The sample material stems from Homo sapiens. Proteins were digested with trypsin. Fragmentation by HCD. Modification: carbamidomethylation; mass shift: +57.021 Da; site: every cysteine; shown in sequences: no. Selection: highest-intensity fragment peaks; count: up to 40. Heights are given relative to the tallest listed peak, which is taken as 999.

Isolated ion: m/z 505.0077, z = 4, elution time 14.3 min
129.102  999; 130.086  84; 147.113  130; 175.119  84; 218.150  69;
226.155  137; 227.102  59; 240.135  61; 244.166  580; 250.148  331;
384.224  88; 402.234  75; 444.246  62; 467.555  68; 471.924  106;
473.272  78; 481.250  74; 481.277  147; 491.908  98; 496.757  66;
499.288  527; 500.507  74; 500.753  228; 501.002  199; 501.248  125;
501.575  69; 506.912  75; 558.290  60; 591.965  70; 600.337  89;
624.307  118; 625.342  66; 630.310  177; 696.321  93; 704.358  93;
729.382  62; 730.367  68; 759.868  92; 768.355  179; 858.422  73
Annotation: 147.11 is y1 +K, 244.17 is y2 +P, 402.23 is y4 +GT, 499.29 is y5 +P, 250.15 is y5²⁺, 600.34 is y6 +T, 729.38 is y7 +E, 858.42 is y8 +E, 730.37 is y13²⁺, 630.31 is y17³⁺, 558.29 is b5, 759.87 is b13²⁺, 506.91 is b13³⁺, 624.31 is b17³⁺, 129.10 is y1-H2O, 130.09 is y1-NH3, 226.16 is y2-H2O, 384.22 is y4-H2O, 481.28 is y5-H2O, 227.10 is b2-NH3, 500.51 is prec-H2O⁴⁺, 500.75 is prec-NH3⁴⁺, 473.27 is internal ESKK, 501.00 is prec-NH3⁴⁺ iso1
Leading candidate: KDGEKEESKKEETPGTPK
Estimated confidence: 0.99
Modifications: none | Source protein: Translocation protein SEC62 (SEC62, Q99442) | Residues: 143-160 | Organism: Homo sapiens | Measured neutral mass: 2016.002 Da